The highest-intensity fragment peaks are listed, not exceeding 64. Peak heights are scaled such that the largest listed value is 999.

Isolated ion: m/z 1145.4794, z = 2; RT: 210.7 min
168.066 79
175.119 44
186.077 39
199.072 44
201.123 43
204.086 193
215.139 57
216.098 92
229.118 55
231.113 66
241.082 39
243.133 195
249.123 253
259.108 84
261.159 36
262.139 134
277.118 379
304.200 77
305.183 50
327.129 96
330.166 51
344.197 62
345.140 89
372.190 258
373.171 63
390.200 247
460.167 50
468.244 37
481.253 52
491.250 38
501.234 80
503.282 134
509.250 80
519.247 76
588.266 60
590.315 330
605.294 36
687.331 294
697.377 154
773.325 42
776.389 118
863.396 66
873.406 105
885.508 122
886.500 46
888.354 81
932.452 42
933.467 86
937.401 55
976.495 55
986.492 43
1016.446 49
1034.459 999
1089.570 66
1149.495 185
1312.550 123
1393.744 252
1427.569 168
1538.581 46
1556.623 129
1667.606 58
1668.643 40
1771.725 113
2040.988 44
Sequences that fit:
1. EFLESQEDYDPC[Carboxymethyl]WSLQDK, 0.99
Modified residues: carboxymethylation on C12
Elemental formula: C100H140N22O38S
Precursor mass error: +1.0 ppm
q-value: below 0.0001
Peaks accounted for:
* 201.123 = int(SL)
* 215.139 = int(LE-CO)
* 216.098 = int(SQ)
* 243.133 = int(LE)
* 249.123 = a2
* 259.108 = b2-H2O
* 261.159 = int(FL)
* 262.139 = y2
* 277.118 = b2
* 327.129 = int(ESQ-H2O)
* 330.166 = int(LES)
* 345.140 = int(ESQ)
* 372.190 = b3-H2O
* 373.171 = y3-NH3
* 390.200 = b3
* 460.167 = int(SQED)
* 491.250 = a4
* 501.234 = b4-H2O
* 503.282 = y4
* 519.247 = b4
* 588.266 = b5-H2O
* 590.315 = y5
* 773.325 = int(PC[Carboxymethyl]WSLQ)
* 776.389 = y6
* 937.401 = y7
* 1016.446 = y8-H2O
* 1034.459 = y8
* 1149.495 = y9
* 1312.550 = y10
* 1427.569 = y11
* 1538.581 = y12-H2O
* 1556.623 = y12
* 1771.725 = y14

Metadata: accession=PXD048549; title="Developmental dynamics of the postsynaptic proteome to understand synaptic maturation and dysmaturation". The study's record names Callithrix jacchus and Mus musculus. The digest was prepared with trypsin. The measurements used Q Exactive HF-X as the mass spectrometer and HCD for fragmentation.